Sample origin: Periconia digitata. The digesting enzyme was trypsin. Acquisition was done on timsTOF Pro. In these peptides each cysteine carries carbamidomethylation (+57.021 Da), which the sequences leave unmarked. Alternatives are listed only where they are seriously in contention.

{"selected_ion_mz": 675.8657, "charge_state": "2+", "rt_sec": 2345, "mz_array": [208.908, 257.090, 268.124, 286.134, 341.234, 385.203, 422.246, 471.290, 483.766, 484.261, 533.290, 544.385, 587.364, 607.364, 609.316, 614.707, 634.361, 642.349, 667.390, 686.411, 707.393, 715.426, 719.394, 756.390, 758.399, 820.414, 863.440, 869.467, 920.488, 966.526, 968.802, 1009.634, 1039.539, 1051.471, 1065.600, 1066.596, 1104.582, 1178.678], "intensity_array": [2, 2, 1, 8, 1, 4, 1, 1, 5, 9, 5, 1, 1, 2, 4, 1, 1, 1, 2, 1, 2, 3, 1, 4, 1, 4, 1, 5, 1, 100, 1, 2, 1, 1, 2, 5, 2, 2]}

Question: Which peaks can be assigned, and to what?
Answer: y5 (609.316) | y6 (756.390) | y7 (869.467) | y8 (966.526) | y8 2+ (483.766) | y9 (1065.600) | y10 (1178.678) | b4 (385.203) | b3-H2O (268.124) | int. PIFIY (634.361)

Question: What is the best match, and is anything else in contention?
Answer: DGLVPIFIYADK
Confidence: almost certain, 99%
Other contenders: n/a

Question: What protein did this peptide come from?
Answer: alpha-1,2-Mannosidase (PDIGIT_LOCUS15238, A0A9W4XX69), residues 372 to 383.

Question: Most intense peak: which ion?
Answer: The identity of the m/z 966.526 peak is y8: the last 8 residues (PIFIYADK), charge 1+.

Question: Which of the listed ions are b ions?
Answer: b4.

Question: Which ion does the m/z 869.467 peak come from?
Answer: The signal at m/z 869.467 corresponds to y7, namely the last 7 residues (IFIYADK), charge 1+.